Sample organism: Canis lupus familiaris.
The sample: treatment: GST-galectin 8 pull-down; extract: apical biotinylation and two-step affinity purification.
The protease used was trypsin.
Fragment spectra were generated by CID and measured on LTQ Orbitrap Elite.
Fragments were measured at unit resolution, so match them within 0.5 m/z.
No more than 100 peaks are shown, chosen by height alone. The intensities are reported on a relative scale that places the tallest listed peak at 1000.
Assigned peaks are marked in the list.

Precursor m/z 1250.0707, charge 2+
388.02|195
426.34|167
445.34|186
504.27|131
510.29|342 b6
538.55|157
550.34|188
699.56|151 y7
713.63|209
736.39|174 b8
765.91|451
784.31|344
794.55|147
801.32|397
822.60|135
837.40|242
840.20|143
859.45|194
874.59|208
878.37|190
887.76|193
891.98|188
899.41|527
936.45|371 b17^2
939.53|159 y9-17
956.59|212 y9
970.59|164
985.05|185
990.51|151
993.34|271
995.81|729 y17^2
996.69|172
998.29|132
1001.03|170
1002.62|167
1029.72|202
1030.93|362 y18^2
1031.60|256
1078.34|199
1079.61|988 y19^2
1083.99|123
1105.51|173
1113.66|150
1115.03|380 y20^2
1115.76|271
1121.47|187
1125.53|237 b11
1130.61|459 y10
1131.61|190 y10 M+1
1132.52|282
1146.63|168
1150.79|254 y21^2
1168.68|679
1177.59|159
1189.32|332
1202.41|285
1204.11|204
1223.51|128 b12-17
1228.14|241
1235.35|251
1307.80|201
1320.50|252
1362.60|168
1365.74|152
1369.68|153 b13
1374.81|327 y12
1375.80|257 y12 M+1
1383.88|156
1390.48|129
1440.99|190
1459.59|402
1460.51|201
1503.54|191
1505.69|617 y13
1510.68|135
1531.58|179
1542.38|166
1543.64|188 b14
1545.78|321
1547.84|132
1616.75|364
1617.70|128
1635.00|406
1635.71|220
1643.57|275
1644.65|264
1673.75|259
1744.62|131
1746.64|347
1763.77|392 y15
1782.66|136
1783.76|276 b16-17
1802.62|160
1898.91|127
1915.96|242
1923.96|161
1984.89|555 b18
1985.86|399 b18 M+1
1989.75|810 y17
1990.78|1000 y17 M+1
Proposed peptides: {"KAAAPAPEEEMDEC(+71.04)EQALAAEPK": 0.90}
Chemical formula: C104H167N27O40S2; Theoretical neutral mass: 2498.1305 Da; Backbone bonds with an ion: 13 of 22